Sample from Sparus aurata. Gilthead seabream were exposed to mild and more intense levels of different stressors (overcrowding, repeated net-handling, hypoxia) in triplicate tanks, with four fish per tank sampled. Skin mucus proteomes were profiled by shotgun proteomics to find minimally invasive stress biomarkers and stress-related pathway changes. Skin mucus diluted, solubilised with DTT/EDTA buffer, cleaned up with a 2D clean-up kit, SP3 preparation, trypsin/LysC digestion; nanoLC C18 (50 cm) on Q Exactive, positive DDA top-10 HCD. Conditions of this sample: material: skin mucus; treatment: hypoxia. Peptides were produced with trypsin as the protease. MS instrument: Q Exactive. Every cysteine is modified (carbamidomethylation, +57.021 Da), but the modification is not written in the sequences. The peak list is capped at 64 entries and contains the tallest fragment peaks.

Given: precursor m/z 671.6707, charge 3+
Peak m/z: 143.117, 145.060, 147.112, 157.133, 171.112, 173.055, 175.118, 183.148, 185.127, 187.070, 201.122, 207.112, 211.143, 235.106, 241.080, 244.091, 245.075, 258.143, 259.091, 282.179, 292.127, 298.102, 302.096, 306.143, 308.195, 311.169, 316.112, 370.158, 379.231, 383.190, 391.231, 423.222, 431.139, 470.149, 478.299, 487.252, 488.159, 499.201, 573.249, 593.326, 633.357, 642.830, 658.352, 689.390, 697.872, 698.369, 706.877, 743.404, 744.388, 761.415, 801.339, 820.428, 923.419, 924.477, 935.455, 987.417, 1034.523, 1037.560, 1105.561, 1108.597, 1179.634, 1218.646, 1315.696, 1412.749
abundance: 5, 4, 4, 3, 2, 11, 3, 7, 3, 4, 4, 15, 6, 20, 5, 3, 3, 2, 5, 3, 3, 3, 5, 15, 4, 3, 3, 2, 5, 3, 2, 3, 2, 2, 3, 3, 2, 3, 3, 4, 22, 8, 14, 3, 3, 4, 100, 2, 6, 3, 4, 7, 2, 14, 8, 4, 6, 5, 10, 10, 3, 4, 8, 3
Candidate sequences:
1) GDEEGIPPIAVDMSGLREK (confidence 99%)
Error: +0.9 ppm
Bonds covered: 13 of 18
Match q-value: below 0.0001
Residues the ladder does not order: G1-D2, S14-E18
Fragment ions: int. GI-28 = 143.12, a2 = 145.06, y1 = 147.11, int. IA-28 = 157.13, int. GI = 171.11, b2 = 173.06, int. IP-28 = 183.15, int. IA = 185.13, int. EG = 187.07, int. IP = 211.14, int. EE-18 = 241.08, int. DE = 245.08, y2-18 = 258.14, int. EE = 259.09, int. PIA = 282.18, int. EEG-18 = 298.10, b3 = 302.10, int. IPP = 308.20, int. EEG = 316.11, int. PPIA = 379.23, b4 = 431.14, b5-18 = 470.15, int. PPIAV = 478.30, b5 = 488.16, int. PPIAVD = 593.33, y12^2 = 658.35, y6 = 689.39, y13-18^2 = 697.87, y13-17^2 = 698.37, y13^2 = 706.88, y7 = 820.43, y8 = 935.46, y9 = 1034.52, y10 = 1105.56, y11 = 1218.65, y12 = 1315.70, y13 = 1412.75